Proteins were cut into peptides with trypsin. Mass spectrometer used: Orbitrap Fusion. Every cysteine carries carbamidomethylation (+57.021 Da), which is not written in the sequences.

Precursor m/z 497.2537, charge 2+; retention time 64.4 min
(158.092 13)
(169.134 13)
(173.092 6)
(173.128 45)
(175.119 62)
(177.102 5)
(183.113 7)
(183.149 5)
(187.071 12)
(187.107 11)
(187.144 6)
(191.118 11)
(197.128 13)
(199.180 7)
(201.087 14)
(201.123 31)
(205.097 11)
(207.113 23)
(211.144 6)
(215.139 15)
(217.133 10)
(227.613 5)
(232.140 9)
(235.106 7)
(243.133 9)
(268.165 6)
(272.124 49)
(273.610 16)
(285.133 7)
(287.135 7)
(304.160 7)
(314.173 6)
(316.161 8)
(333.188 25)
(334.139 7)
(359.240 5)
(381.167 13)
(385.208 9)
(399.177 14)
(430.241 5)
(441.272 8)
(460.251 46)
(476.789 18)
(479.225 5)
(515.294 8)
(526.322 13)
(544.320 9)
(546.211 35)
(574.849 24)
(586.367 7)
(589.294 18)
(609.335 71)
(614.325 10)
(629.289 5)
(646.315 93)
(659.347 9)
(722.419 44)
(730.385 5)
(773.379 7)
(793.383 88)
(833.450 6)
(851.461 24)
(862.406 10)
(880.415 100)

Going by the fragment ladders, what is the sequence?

Neutral precursor mass: 992.493 Da, from m/z 497.2537 at charge 2+.

y series, C-terminal residue first, counted from water plus a proton (19.018):
y1 175.119: +156.101 = R
y2 304.160: +129.041 = E
y? 460.251: +156.091 = a gap consistent with R, or G + V
y? 589.294: +129.043 = E
y? 646.315: +57.021 = G
y? 793.383: +147.068 = F
y? 880.415: +87.032 = S
Remainder from the last y ion to MH+: 113.09 = L/I

From these steps alone: LSFGE<gap 156.091>ER. Each L may be isoleucine.

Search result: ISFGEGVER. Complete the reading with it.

Gap 156.091 -> GV (156.090)
The whole peptide comes to 992.493 Da, against 992.493 measured.

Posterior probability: 99%
Peak identities: y1+ = 175.119; y2+ = 304.160; y4+ = 460.251; y5+ = 589.294; y6+ = 646.315; y7+ = 793.383; y8+ = 880.415; b2+ = 201.123; y1-NH3+ = 158.092; y2-NH3+ = 287.135; y6-NH3+ = 629.289; y8-H2O+ = 862.406; b2-H2O+ = 183.113; a2+ = 173.128; int(FG-CO) = 177.102; int(GE) = 187.071; int(FG) = 205.097; int(SF-CO) = 207.113; int(SF) = 235.106; int(FGE) = 334.139